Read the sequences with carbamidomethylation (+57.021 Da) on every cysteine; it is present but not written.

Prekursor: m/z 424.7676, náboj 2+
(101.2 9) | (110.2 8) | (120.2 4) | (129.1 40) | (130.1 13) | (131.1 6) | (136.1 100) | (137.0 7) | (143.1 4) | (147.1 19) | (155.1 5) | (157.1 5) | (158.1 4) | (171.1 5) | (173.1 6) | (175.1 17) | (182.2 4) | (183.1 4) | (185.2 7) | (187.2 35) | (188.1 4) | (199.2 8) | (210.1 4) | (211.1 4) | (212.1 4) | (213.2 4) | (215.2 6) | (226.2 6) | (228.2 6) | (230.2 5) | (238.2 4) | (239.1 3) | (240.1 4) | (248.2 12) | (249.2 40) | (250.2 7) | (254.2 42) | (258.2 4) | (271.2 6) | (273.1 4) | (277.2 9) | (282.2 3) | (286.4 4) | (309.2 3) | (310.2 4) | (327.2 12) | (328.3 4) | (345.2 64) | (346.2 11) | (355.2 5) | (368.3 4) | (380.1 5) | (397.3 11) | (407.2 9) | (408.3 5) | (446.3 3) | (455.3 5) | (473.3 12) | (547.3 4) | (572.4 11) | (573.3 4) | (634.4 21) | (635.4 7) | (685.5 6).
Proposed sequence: YLVKPTK (0.99)
Modifications: none
Formula: C41H69N9O10
Precursor error: +4.6 ppm
Backbone bonds with an ion: 5 of 6
From protein: MSP domain-containing protein (Tb11.01.4810, Q382L3)
Location: 51-57
Species: Trypanosoma brucei
Measured neutral mass: 847.521 Da
Order not shown by the fragments: Y1-L2
Ion assignments:
(101.2 9) "unknown" | (110.2 8) "unknown" | (120.2 4) "unknown" | (129.1 40) "y1-H2O" | (130.1 13) "unknown" | (131.1 6) "unknown" | (136.1 100) "unknown" | (137.0 7) "unknown" | (143.1 4) "unknown" | (147.1 19) "y1" | (155.1 5) "unknown" | (157.1 5) "unknown" | (158.1 4) "unknown" | (171.1 5) "unknown" | (173.1 6) "unknown" | (175.1 17) "unknown" | (182.2 4) "unknown" | (183.1 4) "unknown" | (185.2 7) "unknown" | (187.2 35) "unknown" | (188.1 4) "unknown" | (199.2 8) "unknown" | (210.1 4) "unknown" | (211.1 4) "unknown" | (212.1 4) "unknown" | (213.2 4) "unknown" | (215.2 6) "unknown" | (226.2 6) "unknown" | (228.2 6) "unknown" | (230.2 5) "y2-H2O" | (238.2 4) "unknown" | (239.1 3) "unknown" | (240.1 4) "unknown" | (248.2 12) "y2" | (249.2 40) "a2" | (250.2 7) "unknown" | (254.2 42) "unknown" | (258.2 4) "unknown" | (271.2 6) "unknown" | (273.1 4) "unknown" | (277.2 9) "b2" | (282.2 3) "unknown" | (286.4 4) "unknown" | (309.2 3) "unknown" | (310.2 4) "unknown" | (327.2 12) "y3-H2O" | (328.3 4) "unknown" | (345.2 64) "y3" | (346.2 11) "unknown" | (355.2 5) "unknown" | (368.3 4) "unknown" | (380.1 5) "unknown" | (397.3 11) "unknown" | (407.2 9) "unknown" | (408.3 5) "unknown" | (446.3 3) "unknown" | (455.3 5) "y4-H2O" | (473.3 12) "y4" | (547.3 4) "unknown" | (572.4 11) "y5" | (573.3 4) "y5 iso1" | (634.4 21) "unknown" | (635.4 7) "unknown" | (685.5 6) "unknown".

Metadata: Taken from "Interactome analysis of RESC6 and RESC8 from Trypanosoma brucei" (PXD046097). Species of origin: Trypanosoma brucei. The study asks how the organizer protein RESC14 shapes protein interactions within the RNA editing substrate binding complex in Trypanosoma brucei mitochondria. RESC6 and RESC8 were TurboID-tagged in a RESC14 RNAi background, biotinylated mitochondrial proteins were pulled down with streptavidin, and the parental 29-13 cells served as the negative control. Conditions of this sample: strain: procyclic form 29-13; material: mitochondrial extract; extract: streptavidin pulldown of biotinylated proteins; genotype: RESC8-TurboID, RESC14 RNAi. Cleaved with trypsin. Tandem mass spectra were obtained on Orbitrap Fusion Lumos by means of HCD fragmentation. MS2 resolution: low (0.5 m/z tolerance).